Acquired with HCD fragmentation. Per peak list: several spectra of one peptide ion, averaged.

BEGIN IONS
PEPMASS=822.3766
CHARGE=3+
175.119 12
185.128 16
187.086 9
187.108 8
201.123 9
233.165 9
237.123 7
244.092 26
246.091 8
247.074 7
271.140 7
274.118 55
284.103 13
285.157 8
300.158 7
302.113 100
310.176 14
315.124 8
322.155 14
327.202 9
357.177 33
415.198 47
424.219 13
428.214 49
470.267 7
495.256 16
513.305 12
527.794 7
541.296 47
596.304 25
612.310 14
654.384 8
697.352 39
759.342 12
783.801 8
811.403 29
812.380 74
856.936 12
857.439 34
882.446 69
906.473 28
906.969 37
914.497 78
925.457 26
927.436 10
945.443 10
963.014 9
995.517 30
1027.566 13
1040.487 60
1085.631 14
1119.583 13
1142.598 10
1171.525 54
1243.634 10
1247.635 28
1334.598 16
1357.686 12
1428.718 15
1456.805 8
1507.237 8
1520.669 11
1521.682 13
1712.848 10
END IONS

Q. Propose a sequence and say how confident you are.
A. DWLVNMSVWYMDIDTTANYK
Reliability: confident

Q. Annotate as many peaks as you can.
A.
310.176 → y_2
424.219 → y_3
495.256 → y_4
596.304 → y_5
697.352 → y_6
812.380 → y_7
925.457 → y_8
1040.487 → y_9
1171.525 → y_10
1334.598 → y_11
1520.669 → y_12
302.113 → b_2
415.198 → b_3
759.342 → b_6
945.443 → b_8
284.103 → b_2-18
927.436 → b_8-18
274.118 → a_2
187.108 → int(SV)
246.091 → int(NM)
247.074 → int(MD)
327.202 → int(LVN)
1521.682 → y_12 M+1

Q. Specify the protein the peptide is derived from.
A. Outer membrane protein W (ompW, P0A915), residues 168 to 187.